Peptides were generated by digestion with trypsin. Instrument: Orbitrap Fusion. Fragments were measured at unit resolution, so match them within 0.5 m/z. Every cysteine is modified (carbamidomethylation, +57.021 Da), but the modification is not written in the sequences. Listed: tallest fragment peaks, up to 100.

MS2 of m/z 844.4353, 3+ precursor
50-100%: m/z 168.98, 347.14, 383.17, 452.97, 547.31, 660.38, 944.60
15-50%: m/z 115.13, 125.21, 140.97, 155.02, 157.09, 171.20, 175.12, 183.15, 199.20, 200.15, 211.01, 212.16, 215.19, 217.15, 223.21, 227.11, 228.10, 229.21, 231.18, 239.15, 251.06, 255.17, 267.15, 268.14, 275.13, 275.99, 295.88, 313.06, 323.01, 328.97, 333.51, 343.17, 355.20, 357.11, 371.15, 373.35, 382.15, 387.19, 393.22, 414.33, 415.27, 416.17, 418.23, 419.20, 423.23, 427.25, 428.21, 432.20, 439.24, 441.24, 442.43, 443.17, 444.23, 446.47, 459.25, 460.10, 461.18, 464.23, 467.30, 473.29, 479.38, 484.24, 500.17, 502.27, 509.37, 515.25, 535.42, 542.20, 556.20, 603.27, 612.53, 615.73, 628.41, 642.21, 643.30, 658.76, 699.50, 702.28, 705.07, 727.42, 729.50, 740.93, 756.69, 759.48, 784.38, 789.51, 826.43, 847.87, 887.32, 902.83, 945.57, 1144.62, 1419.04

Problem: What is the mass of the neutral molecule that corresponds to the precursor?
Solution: It is 2530.284 Da, since (m/z − 1.00728) × 3 gives that value.

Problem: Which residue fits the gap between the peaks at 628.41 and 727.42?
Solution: Measured gap 99.01 versus residue mass 99.07: a match to valine (V).

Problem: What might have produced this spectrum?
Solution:
1. QFAIPAVNCIGTDSINAVLETAAR, almost certain, 99%

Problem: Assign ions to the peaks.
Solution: 157.09 [y1-H2O], 175.12 [y1], 347.14 [b3], 418.23 [y4], 547.31 [y5], 628.41 [b6], 660.38 [y6], 727.42 [b7], 759.48 [y7], 902.83 [y17++], 944.60 [y9], 945.57 [y9 M+1], 1144.62 [y11]

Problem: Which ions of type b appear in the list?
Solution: b3, b6 and b7.

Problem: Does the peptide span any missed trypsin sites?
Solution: No site was missed.